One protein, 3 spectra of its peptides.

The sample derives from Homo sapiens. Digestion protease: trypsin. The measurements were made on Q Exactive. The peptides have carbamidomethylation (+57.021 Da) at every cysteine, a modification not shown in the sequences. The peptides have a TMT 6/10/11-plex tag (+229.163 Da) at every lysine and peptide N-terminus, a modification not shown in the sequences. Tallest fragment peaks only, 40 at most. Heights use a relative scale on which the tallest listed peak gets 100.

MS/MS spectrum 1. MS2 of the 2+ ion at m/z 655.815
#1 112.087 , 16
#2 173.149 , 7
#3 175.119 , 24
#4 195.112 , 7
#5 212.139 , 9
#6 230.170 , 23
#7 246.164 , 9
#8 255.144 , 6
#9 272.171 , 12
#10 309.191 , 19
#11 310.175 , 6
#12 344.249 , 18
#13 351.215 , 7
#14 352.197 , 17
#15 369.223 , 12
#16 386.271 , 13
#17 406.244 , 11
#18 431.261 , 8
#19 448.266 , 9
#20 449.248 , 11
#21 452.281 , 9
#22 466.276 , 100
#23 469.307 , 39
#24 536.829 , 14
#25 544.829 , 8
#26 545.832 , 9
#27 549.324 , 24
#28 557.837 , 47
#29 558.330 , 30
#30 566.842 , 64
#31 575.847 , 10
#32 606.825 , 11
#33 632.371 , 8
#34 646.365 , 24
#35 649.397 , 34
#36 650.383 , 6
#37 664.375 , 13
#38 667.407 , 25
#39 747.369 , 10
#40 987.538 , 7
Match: RT[Phospho]PT[Phospho]PPPR (firm, 99%)
What each peak is: y1 +R at 175.119, y2 +P at 272.171, y3 +P at 369.223, y4 +P at 466.276, b1 +R at 386.271, y2-NH3 at 255.144, y3-H2O at 351.215, y3-NH3 at 352.197, y4-H2O at 448.266, y4-NH3 at 449.248, y6-H3PO4 at 646.365, b2-H3PO4 at 469.307, b4-H3PO4 at 747.369, p-H3PO4²⁺ at 606.825, PP internal at 195.112, Imm-R-NH3 at 112.087, cleaved tag at 230.170

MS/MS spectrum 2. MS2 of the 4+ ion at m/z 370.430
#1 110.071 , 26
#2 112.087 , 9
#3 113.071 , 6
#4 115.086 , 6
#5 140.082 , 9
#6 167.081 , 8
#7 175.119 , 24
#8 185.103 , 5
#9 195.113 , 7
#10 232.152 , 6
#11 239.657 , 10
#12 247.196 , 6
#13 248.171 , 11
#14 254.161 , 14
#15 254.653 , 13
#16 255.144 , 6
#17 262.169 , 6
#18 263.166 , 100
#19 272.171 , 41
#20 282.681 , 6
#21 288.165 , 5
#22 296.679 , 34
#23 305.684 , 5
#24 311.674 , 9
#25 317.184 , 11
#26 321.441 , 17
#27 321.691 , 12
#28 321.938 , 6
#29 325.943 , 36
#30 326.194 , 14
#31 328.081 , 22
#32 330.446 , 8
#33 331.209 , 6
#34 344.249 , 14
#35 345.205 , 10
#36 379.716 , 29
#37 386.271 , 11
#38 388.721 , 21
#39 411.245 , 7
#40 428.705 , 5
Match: RHS[Phospho]PS[Phospho]PRPR (firm, 99%)
What each peak is: y1 +R at 175.119, y2 +P at 272.171, y4²⁺ +PR at 263.166, b1 +R at 386.271, b2²⁺ +H at 262.169, y2-H2O at 254.161, y2-NH3 at 255.144, y3-NH3 at 411.245, y4-NH3²⁺ at 254.653, b3-H3PO4²⁺ at 296.679, b4-H3PO4²⁺ at 345.205, b5-H3PO4²⁺ at 428.705, Imm-H at 110.071, Imm-R-NH3 at 112.087

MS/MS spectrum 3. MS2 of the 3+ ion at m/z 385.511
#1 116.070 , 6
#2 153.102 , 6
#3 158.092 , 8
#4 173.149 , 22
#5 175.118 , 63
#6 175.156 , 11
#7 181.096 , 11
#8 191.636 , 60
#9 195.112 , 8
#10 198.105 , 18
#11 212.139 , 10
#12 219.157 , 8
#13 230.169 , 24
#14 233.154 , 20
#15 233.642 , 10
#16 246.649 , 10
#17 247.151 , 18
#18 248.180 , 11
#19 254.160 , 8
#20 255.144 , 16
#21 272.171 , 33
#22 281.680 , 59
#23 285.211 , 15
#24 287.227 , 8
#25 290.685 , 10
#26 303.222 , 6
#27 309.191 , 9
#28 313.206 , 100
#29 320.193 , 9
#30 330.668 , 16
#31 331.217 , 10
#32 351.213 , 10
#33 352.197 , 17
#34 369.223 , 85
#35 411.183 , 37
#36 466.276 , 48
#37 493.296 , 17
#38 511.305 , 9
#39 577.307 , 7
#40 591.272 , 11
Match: T[Phospho]PT[Phospho]PPPR (firm, 99%)
What each peak is: y1 +R at 175.118, y2 +P at 272.171, y3 +P at 369.223, y4 +P at 466.276, y4²⁺ at 233.642, b1 +T[Phospho] at 411.183, y1-NH3 at 158.092, y2-H2O at 254.160, y2-NH3 at 255.144, y3-H2O at 351.213, y3-NH3 at 352.197, b3-H3PO4 at 591.272, cleaved tag at 230.169

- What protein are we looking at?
  Serine/arginine repetitive matrix protein 1 (SRRM1, Q8IYB3).

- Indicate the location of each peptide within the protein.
  RTPTPPPR (571-578), TPTPPPR (572-578), RHSPSPRPR (681-689).

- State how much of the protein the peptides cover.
  17 of the 904 residues, or 2%.